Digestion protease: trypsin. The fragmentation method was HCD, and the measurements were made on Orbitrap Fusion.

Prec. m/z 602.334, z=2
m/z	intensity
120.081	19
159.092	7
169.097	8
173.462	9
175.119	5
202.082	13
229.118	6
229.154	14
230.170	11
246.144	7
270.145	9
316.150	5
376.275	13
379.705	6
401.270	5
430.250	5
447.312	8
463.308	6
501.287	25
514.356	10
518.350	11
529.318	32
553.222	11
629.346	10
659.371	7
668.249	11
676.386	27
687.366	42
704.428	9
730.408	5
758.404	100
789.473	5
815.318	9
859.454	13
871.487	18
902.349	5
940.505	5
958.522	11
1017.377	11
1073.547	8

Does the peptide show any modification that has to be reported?
Yes, it has a TMT 6/10/11-plex tag on the N-terminus.

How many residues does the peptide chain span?
9 residues in total.

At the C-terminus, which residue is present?
Leucine or isoleucine, i.e. L/I.

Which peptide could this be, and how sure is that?
[TMT6plex]-EAAWAISNL
ID confidence: almost certain

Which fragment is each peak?
y2 246.144, b2 430.250, b3 501.287, b4 687.366, b5 758.404, b6 871.487, b7 958.522, y2-NH3 229.118, y3-NH3 316.150, b7-H2O 940.505, a4 659.371, a5 730.408, int. SN 202.082, imm. W 159.092, cleaved tag 230.170

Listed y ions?
y2.

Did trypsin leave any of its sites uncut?
Zero missed sites.